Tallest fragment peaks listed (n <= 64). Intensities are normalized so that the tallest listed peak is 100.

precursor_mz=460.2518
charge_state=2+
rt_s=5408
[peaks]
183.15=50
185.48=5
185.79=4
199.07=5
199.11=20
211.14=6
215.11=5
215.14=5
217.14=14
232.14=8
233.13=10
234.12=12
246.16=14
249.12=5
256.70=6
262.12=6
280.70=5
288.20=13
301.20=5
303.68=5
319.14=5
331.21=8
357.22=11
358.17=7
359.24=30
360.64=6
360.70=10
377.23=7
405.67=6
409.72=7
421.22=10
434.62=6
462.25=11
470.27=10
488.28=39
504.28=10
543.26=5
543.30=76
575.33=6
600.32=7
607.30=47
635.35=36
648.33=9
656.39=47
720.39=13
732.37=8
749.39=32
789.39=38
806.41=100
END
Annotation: 246.16 = y2 +AR, 359.24 = y3 +L, 488.28 = y4 +E, 635.35 = y5 +F, 749.39 = y6 +N, 806.41 = y7 +G, 470.27 = y4-H2O, 732.37 = y6-NH3, 789.39 = y7-NH3, 543.26 = b5-H2O, 319.14 = GNF internal
ID: LGNFELAR (confidence 99%)
Modifications: none
Chemical formula: C41H66N12O12
Bonds covered: 6 of 7
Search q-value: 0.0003
Source protein: TPR domain protein (CT1629, Q8KC01)
Position in protein: 490-497
Taxon: Chlorobaculum tepidum

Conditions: Sample species: Chlorobaculum tepidum TLS. Conditions of this sample: material: whole cell lysate; time: 40 hours post incubation. The digest was prepared with trypsin. Precursors were fragmented using HCD.